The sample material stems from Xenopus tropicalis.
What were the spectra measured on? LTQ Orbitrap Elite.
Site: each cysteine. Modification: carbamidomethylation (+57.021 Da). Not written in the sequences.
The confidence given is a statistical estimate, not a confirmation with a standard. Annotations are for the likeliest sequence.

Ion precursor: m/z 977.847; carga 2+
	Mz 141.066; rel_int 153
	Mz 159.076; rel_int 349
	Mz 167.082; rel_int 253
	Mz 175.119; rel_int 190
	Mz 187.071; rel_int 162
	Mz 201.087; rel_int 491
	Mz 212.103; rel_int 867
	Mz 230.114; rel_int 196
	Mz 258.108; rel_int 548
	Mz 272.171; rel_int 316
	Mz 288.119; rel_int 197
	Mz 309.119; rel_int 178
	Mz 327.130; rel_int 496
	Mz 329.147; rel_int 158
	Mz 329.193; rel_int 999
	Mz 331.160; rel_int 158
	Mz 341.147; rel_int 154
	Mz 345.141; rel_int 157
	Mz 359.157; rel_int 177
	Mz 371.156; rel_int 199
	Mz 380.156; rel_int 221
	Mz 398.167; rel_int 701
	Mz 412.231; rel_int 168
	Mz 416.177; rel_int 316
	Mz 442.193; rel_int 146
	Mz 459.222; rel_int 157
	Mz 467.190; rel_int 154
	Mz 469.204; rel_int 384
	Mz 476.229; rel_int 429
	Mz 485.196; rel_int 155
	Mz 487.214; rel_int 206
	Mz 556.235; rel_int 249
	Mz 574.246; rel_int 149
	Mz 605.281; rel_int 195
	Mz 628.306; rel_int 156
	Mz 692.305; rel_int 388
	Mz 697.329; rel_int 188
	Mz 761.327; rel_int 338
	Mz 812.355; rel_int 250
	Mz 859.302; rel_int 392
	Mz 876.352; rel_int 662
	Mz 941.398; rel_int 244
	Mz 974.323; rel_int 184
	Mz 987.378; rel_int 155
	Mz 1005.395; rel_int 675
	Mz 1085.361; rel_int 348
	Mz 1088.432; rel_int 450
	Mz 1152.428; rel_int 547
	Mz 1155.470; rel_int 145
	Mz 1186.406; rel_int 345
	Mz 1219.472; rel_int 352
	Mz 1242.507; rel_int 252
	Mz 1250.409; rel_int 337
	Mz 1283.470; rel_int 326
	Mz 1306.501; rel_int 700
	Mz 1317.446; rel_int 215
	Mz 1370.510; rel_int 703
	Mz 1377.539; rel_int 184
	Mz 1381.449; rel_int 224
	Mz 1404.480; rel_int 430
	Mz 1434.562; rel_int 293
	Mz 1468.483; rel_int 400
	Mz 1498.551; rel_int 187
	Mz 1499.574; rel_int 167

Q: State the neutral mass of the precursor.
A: Neutral mass: 1953.679 Da; formula: (m/z − 1.00728) × 2.

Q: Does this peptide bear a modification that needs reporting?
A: Yes. To report: oxidation on M9, phosphorylation on S12 and oxidation on M15.

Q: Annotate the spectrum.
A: 141.066 = b2-H2O, 159.076 = b2, 175.119 = y1, 187.071 = int(EG), 201.087 = int(AE), 212.103 = b3-H2O, 230.114 = b3, 258.108 = int(AEG), 272.171 = y2, 288.119 = int(SAE), 329.147 = int(AEGA), 329.193 = y3, 331.160 = a4, 341.147 = b4-H2O, 345.141 = int(SAEG), 359.157 = b4, 398.167 = b5-H2O, 412.231 = y4-CH4SO, 416.177 = b5, 459.222 = a6, 469.204 = b6-H2O, 476.229 = y4, 487.214 = b6, 556.235 = b7-H2O, 574.246 = b7, 628.306 = y6-CH4SO, 692.305 = y6, 761.327 = y7-H3PO4, 859.302 = y7, 876.352 = y8-H3PO4, 974.323 = y8, 1005.395 = y9-H3PO4, 1085.361 = y9-H2O, 1152.428 = y10-H3PO4, 1186.406 = y10-CH4SO, 1250.409 = y10, 1283.470 = y11-H3PO4, 1317.446 = y11-CH4SO, 1370.510 = y12-H3PO4, 1381.449 = y11, 1404.480 = y12-CH4SO, 1468.483 = y12, 1498.551 = y14-H3PO4, 1499.574 = y14-H3PO4 isotope

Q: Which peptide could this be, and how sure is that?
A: ASAEGASMM(+15.99)EDS(+79.97)SEM(+15.99)GPR
Probability: 85%
Runners-up: ASAEGASMM(+15.99)EDSS(+79.97)EM(+15.99)GPR, 15%

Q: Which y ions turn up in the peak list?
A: y1, y2, y3, y4, y6, y7, y8, y10, y11 and y12.

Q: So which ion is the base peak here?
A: The peak at m/z 329.193 comes from y3, that is, the last 3 residues (GPR), charge 1+.